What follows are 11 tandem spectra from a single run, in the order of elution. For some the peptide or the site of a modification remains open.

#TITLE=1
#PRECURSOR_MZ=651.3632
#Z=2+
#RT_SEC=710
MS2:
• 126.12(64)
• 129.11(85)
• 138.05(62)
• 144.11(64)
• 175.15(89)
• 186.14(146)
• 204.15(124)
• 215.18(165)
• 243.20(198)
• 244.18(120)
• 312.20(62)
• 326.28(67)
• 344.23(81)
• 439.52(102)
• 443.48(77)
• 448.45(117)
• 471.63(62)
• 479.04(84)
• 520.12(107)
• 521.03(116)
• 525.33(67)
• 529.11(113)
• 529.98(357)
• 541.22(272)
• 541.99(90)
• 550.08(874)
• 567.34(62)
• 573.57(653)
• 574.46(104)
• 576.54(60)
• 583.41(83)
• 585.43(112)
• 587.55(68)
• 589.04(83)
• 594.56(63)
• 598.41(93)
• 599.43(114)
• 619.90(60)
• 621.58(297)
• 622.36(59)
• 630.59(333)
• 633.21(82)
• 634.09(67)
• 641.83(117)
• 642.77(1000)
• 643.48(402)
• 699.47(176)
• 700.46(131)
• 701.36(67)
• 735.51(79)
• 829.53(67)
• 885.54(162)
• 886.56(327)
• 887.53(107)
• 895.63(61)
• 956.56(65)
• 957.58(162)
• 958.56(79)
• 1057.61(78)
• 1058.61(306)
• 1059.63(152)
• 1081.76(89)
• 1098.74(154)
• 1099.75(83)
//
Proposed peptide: IETQKQTLNAR
Posterior probability: 0.85
Alternative assignments: -
Mods: none
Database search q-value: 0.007
Annotation: 175.15: y1+, 215.18: a2+, 243.20: b2+, 326.28: b3-H2O+, 344.23: b3+, 583.41: b5-NH3+, 642.77: prec-H2O++, 829.53: b7+

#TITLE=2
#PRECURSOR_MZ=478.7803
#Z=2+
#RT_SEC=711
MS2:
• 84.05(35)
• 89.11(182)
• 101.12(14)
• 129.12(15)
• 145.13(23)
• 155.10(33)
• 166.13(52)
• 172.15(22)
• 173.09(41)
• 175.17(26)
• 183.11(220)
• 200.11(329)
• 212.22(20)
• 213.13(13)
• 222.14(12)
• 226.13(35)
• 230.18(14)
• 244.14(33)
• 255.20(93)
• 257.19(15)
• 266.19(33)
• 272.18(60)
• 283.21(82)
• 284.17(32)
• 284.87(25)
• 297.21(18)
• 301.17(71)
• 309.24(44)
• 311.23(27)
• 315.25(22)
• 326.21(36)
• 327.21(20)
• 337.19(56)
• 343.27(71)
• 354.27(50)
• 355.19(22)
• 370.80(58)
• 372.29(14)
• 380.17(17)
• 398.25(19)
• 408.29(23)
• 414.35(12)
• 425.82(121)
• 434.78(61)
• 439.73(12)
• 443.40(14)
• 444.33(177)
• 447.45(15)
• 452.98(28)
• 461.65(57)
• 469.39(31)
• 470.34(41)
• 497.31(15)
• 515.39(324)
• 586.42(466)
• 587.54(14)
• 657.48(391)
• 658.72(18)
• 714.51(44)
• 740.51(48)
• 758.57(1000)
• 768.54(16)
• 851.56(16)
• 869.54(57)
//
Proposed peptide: SGLLSGGLPR
Posterior probability: 0.45
Alternative assignments: -
Annotation: 145.13: b2+, 175.17: y1+, 255.20: y2-NH3+, 272.18: y2+, 343.27: a4+, 515.39: b6+, 586.42: y6+, 587.54: y6+ 13C, 869.54: y9+

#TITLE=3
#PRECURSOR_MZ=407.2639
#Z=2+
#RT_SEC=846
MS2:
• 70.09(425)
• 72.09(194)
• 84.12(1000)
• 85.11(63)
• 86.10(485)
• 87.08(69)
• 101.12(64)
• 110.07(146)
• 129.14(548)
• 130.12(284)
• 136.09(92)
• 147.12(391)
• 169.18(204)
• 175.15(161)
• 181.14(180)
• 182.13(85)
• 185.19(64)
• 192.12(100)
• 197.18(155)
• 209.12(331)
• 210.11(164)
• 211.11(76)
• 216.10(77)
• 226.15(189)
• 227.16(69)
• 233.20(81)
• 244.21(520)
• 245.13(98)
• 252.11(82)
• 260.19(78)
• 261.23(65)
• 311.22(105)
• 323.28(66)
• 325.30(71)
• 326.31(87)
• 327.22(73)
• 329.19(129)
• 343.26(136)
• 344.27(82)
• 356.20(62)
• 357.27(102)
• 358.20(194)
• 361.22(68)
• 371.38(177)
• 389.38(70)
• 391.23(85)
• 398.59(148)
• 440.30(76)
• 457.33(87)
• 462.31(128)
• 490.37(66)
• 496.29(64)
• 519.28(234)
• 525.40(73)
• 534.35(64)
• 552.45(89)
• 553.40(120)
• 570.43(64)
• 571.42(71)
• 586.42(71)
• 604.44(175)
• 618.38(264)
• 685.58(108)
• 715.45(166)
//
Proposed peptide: KNTILPK
Posterior probability: 0.90
Alternative assignments: -
Mods: none
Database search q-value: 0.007
Annotation: 70.09: Imm-P, 86.10: Imm-L/I, 101.12: a1+, 129.14: y1-H2O+, 147.12: y1+, 226.15: b2-NH3+ or y2-H2O+, 244.21: y2+, 326.31: b3-H2O+, 343.26: y6++, 357.27: y3+, 398.59: prec-H2O++, 440.30: b4-NH3+, 457.33: b4+, 552.45: b5-H2O+, 553.40: b5-NH3+ or y5-H2O+, 570.43: b5+, 571.42: y5+, 685.58: y6+

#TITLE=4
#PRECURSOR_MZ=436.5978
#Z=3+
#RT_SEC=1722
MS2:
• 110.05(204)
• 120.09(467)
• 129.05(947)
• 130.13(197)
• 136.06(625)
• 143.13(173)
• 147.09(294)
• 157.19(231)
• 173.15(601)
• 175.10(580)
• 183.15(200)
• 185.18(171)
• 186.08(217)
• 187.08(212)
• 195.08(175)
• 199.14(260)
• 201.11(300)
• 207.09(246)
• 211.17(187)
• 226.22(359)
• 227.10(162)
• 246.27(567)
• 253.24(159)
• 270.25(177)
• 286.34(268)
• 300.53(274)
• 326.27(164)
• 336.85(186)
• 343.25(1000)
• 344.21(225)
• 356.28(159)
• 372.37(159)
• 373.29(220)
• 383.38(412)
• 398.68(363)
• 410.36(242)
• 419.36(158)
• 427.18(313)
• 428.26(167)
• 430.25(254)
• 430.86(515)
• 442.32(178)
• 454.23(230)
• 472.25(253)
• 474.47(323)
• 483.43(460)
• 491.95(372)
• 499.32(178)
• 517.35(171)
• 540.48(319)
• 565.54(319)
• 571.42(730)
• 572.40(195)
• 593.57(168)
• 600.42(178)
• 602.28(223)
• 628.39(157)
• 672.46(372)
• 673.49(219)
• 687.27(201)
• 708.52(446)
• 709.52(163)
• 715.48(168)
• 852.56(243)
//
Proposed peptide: LRLPLDKEPAR
Posterior probability: 0.95
Alternative assignments: -
Mods: none
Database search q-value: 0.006
Annotation: 157.19: y1-H2O+, 175.10: y1+, 246.27: y2+, 253.24: b2-NH3+, 270.25: b2+, 326.27: y3-NH3+, 343.25: y3+, 383.38: b3+, 430.86: prec-H2O+++, 472.25: y4+, 474.47: b8-H2O++, 483.43: b8++, 593.57: b5+, 600.42: y5+, 708.52: b6+, 709.52: b6+ 13C, 715.48: y6+

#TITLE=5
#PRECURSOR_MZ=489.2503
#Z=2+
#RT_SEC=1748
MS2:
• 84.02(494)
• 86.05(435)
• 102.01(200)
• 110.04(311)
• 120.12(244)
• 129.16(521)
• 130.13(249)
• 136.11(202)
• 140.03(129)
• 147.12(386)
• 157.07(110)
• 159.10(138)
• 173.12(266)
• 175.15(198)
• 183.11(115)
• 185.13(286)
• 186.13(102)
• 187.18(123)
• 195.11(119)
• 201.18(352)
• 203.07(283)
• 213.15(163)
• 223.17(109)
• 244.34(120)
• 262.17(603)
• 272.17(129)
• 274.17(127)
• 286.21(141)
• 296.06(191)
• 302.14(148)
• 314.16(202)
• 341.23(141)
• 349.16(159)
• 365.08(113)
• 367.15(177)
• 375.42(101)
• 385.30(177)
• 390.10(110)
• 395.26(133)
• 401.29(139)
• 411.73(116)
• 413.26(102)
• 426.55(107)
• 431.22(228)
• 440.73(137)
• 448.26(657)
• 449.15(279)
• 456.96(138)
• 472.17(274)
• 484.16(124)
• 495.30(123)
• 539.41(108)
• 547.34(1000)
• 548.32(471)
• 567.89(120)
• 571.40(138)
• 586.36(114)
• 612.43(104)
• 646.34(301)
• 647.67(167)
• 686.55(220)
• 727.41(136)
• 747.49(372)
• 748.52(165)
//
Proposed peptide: ETTVVWDK
Posterior probability: 0.98
Alternative assignments: -
Mods: none
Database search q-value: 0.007
Annotation: 102.01: a1+, 129.16: y1-H2O+, 147.12: y1+, 159.10: Imm-W, 203.07: a2+, 213.15: b2-H2O+, 262.17: y2+, 274.17: y4++, 314.16: b3-H2O+, 413.26: b4-H2O+, 431.22: b4+, 448.26: y3+, 547.34: y4+, 548.32: y4+ 13C, 646.34: y5+, 747.49: y6+, 748.52: y6+ 13C

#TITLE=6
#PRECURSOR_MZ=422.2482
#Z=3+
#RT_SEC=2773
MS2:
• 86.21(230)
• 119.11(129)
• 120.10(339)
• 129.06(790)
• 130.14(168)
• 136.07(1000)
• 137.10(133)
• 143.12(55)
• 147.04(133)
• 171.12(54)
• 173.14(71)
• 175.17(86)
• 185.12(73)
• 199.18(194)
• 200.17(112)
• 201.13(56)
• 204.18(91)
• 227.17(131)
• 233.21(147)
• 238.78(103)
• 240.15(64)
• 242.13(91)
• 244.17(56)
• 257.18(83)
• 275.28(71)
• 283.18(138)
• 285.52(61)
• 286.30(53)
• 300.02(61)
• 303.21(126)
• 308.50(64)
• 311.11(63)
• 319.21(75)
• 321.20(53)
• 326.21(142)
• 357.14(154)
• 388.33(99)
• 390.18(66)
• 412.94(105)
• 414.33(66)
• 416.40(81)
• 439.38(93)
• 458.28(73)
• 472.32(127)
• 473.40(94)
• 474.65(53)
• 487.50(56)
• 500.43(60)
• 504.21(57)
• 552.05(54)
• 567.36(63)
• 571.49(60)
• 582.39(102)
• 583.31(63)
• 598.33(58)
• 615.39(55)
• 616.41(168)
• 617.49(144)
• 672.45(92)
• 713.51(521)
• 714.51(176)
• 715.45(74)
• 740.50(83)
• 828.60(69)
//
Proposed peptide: YFLKPEVLQK
Posterior probability: 0.95
Alternative assignments: -
Mods: none
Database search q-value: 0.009
Annotation: 86.21: Imm-L/I, 120.10: Imm-F, 129.06: y1-H2O+, 136.07: Imm-Y, 147.04: y1+, 244.17: y4++, 257.18: y2-H2O+, 275.28: y2+, 283.18: a2+, 311.11: b2+, 357.14: y6++, 388.33: y3+, 416.40: prec-H2O+++, 439.38: b7++, 616.41: y5+, 713.51: y6+, 714.51: y6+ 13C

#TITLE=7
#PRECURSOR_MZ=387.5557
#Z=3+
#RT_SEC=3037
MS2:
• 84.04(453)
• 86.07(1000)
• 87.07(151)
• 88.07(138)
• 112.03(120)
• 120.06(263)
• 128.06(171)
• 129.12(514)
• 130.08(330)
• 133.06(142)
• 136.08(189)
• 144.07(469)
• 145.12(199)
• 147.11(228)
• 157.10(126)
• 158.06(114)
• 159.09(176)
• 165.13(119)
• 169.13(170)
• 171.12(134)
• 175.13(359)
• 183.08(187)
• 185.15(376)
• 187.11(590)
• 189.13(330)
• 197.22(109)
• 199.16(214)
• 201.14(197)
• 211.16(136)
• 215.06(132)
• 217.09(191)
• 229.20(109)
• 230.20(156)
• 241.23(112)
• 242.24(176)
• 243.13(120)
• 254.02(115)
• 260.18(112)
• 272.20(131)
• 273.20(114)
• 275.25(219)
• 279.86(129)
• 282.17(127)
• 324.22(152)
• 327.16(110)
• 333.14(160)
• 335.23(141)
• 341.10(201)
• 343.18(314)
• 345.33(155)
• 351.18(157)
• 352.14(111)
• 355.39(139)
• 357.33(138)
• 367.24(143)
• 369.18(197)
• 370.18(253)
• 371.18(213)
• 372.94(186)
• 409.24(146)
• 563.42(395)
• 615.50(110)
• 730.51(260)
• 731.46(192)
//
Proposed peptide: KLMKPGEVMK
Posterior probability: 0.50
Alternative assignments: -
Annotation: 86.07: Imm-L/I, 129.12: y1-H2O+, 147.11: y1+, 187.11: b3++, 189.13: y3++, 242.24: b2+, 260.18: y2-H2O+, 282.17: y5++, 563.42: y5+

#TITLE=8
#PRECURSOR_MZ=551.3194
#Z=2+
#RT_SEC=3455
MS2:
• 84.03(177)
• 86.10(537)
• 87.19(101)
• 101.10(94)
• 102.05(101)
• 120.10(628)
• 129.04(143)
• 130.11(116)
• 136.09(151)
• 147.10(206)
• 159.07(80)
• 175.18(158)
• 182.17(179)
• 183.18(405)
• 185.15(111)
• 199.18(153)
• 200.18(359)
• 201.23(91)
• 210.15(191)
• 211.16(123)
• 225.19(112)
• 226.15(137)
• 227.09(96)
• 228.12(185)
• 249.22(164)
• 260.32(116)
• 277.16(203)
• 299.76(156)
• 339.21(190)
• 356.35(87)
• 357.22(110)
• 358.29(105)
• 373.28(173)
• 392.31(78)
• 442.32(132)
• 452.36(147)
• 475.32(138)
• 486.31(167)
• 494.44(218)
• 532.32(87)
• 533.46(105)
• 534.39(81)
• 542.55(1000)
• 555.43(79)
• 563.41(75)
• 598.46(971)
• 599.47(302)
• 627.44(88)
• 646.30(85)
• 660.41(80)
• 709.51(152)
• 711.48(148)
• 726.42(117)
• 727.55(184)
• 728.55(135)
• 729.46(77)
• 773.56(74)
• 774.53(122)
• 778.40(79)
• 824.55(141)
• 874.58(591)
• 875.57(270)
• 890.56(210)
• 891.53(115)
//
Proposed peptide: QVFEPQLLK
Posterior probability: 0.90
Alternative assignments: -
Mods: none
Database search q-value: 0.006
Annotation: 86.10: Imm-L/I, 101.10: a1+, 120.10: Imm-F, 147.10: y1+, 200.18: a2+, 210.15: b2-H2O+, 228.12: b2+, 260.32: y2+, 299.76: y5++, 357.22: b3-H2O+, 373.28: y3+, 486.31: b4-H2O+, 542.55: prec-H2O++, 598.46: y5+, 599.47: y5+ 13C, 727.55: y6+, 824.55: b7-H2O+, 874.58: y7+, 875.57: y7+ 13C

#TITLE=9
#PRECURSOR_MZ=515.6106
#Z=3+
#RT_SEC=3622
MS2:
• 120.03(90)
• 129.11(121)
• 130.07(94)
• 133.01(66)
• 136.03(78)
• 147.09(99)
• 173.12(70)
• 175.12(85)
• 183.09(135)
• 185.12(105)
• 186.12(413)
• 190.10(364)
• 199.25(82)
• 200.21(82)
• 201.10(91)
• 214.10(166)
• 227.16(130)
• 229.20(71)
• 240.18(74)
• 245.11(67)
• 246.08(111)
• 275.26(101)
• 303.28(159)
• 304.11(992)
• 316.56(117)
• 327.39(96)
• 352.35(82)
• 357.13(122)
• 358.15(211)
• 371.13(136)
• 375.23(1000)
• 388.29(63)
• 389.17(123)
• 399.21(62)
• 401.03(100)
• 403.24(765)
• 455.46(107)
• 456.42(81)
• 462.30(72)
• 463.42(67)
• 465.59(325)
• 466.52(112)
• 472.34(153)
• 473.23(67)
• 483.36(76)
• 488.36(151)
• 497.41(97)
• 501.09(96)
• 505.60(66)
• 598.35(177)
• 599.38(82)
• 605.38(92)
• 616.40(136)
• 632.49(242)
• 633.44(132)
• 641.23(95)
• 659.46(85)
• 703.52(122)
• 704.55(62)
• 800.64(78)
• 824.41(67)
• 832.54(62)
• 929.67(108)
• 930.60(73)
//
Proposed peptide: QVC(+57.02)LDPEAPFLKK
Posterior probability: 0.98
Alternative assignments: -
Mods: carbamidomethylation on C3
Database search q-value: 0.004
Annotation: 120.03: Imm-F, 129.11: y1-H2O+, 147.09: y1+, 275.26: y2+, 352.35: y6++, 357.13: b6++, 465.59: y8++, 483.36: b4-H2O+, 598.35: b5-H2O+, 599.38: b5-H2O+ 13C, 616.40: b5+, 632.49: y5+, 633.44: y5+ 13C, 659.46: y11++, 703.52: y6+, 704.55: y6+ 13C, 824.41: b7-H2O+, 832.54: y7+, 929.67: y8+, 930.60: y8+ 13C

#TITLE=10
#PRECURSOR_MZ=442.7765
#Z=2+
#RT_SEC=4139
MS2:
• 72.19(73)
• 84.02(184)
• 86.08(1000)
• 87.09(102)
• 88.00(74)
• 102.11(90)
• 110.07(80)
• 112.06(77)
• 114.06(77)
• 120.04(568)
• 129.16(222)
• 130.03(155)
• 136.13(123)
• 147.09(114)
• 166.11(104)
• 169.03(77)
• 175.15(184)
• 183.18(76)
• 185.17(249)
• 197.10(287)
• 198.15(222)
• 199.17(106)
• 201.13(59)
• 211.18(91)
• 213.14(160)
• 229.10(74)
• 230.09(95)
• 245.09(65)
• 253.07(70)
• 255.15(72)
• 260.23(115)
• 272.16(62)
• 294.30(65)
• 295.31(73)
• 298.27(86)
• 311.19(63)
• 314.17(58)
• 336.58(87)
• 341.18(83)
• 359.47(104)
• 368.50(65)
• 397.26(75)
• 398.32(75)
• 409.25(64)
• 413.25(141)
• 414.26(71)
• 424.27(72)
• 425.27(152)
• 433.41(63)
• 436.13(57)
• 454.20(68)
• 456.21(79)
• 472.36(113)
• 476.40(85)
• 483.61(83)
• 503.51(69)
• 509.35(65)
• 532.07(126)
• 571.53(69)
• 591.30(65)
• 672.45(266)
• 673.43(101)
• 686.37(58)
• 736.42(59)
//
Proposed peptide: VIVPTDIK
Posterior probability: 0.30
Alternative assignments: -
Annotation: 86.08: Imm-L/I, 129.16: y1-H2O+, 147.09: y1+, 185.17: a2+, 213.14: b2+, 260.23: y2+, 294.30: b3-H2O+, 409.25: b4+, 476.40: y4+, 672.45: y6+, 673.43: y6+ 13C

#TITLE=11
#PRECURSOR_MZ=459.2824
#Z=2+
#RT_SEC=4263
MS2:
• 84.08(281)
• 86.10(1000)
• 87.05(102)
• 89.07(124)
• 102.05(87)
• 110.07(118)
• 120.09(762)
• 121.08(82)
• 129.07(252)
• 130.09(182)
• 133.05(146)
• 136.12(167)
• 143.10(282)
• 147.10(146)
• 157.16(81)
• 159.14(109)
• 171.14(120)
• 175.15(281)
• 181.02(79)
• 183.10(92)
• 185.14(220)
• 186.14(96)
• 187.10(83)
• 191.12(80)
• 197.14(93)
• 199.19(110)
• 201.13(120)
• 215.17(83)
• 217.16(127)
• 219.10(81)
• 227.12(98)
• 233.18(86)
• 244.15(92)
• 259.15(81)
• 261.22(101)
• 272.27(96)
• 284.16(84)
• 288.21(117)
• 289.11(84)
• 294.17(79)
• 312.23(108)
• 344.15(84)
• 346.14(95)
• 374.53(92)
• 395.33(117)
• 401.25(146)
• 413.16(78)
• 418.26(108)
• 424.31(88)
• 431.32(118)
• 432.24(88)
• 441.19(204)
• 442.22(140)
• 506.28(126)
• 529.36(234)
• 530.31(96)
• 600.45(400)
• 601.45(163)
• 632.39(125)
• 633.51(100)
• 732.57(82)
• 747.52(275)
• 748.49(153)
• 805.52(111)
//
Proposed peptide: GLFAQLIR
Posterior probability: 0.95
Alternative assignments: -
Mods: none
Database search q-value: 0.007
Annotation: 86.10: Imm-L/I, 120.09: Imm-F, 143.10: a2+, 157.16: y1-H2O+, 171.14: b2+, 175.15: y1+, 288.21: y2+, 401.25: y3+, 529.36: y4+, 530.31: y4+ 13C, 600.45: y5+, 601.45: y5+ 13C, 747.52: y6+, 748.49: y6+ 13C

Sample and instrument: Proteins were digested with trypsin. Instrument = Orbitrap Eclipse. Low-resolution MS/MS; allow 0.5 m/z on fragment masses.